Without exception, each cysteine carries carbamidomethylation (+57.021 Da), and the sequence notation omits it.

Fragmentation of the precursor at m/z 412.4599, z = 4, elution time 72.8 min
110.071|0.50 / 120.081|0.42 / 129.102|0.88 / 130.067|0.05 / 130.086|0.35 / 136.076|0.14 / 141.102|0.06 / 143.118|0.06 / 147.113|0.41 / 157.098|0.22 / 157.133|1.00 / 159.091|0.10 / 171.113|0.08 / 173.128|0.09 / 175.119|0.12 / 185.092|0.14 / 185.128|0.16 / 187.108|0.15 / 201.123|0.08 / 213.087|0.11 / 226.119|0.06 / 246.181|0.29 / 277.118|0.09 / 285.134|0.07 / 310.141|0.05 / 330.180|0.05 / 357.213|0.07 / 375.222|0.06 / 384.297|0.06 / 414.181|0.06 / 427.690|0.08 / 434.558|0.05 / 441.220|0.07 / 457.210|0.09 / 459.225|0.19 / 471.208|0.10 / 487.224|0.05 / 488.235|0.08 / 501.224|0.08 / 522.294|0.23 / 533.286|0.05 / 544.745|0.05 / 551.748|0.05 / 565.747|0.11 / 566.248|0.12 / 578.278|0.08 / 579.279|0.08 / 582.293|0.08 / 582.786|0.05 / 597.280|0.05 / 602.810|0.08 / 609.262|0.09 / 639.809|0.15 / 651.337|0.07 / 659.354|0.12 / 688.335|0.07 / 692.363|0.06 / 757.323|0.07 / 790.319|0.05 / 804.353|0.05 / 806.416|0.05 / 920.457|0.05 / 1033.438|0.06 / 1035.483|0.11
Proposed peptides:
#1 AISPDKDNFHFEVK	99%
Theoretical neutral mass: 1645.8100 Da
Share of listed intensity explained: 69%
Backbone bonds with an ion: 12 of 13
Taxon: Mus musculus
Measured neutral mass: 1645.810 Da
Residues whose order the peaks leave open: A1-I2
What each peak is: 110.071 = H immonium; 120.081 = F immonium; 129.102 = y1-H2O; 130.086 = y1-NH3; 147.113 = y1; 157.098 = internal SP-CO; 157.133 = a2; 173.128 = internal IS-CO; 185.092 = internal SP; 185.128 = b2; 201.123 = internal IS; 213.087 = internal PD; 246.181 = y2; 277.118 = internal FE; 285.134 = internal FH; 330.180 = y5^2; 357.213 = y3-H2O; 375.222 = y3; 459.225 = y11^3; 488.235 = y12^3; 522.294 = y4; 582.293 = y9^2; 639.809 = y10^2; 659.354 = y5; 688.335 = y11^2; 806.416 = y6; 920.457 = y7; 1035.483 = y8

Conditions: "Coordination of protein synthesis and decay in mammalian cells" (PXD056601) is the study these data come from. Species of origin: Mus musculus. Digested with trypsin. Data were collected with HCD fragmentation on Orbitrap Exploris 480.